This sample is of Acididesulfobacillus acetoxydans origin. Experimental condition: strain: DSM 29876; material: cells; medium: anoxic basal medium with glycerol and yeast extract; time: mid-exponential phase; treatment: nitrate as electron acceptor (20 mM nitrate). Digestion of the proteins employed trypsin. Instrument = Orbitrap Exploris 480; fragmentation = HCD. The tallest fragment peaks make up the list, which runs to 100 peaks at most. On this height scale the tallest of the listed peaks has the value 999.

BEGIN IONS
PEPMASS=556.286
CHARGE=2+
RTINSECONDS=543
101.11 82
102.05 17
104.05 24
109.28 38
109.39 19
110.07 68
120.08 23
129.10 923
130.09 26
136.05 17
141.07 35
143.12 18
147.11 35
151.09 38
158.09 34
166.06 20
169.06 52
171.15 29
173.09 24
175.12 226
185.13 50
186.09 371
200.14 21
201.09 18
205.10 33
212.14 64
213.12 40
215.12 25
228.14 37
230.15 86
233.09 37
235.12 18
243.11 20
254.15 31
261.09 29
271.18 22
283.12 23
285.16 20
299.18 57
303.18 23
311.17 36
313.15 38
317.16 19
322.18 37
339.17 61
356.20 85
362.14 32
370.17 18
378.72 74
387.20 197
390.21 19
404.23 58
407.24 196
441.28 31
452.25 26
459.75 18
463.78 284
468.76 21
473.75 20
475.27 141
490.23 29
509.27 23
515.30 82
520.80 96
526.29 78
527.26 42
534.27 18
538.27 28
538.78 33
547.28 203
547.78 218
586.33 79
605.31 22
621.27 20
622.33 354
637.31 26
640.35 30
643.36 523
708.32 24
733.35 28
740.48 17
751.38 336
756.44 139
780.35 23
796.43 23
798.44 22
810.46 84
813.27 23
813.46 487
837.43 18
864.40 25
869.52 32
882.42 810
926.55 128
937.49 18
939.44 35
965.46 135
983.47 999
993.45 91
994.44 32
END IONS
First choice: KTMEFATQR, secure
Modified residues: none
Elemental formula: C47H78N14O15S
Cleavages seen: 8 of 8
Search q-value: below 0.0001
Protein match: Undecaprenyldiphospho-muramoylpentapeptide beta-N-acetylglucosaminyltransferase (DEACI_0885, A0A8S0VVY9)
Species: Acididesulfobacillus acetoxydans
Interpreted peaks:
m/z 101.11: a1+
m/z 102.05: immonium E
m/z 104.05: immonium M
m/z 120.08: immonium F
m/z 158.09: y1-NH3+
m/z 173.09: internal-AT
m/z 175.12: y1+
m/z 205.10: internal-TM-CO
m/z 212.14: b2-H2O+
m/z 213.12: b2-NH3+
m/z 230.15: b2+
m/z 233.09: internal-TM
m/z 261.09: internal-ME
m/z 303.18: y2+
m/z 362.14: internal-TME
m/z 387.20: y3-NH3+
m/z 404.23: y3+
m/z 475.27: y4+
m/z 490.23: b4+
m/z 547.28: p-H2O++
m/z 547.78: p-NH3++
m/z 605.31: y5-NH3+
m/z 622.33: y5+
m/z 637.31: b5+
m/z 751.38: y6+
m/z 864.40: y7-H2O+
m/z 882.42: y7+
m/z 965.46: y8-H2O+
m/z 983.47: y8+
Probable co-eluting peptide: ANLGLGAKPDR (2+), giving b2+ 186.09, b4+ 356.20, y4+ 515.30, y5+ 586.33, y6+ 643.36, y7+ 756.44, y8+ 813.46, y9+ 926.55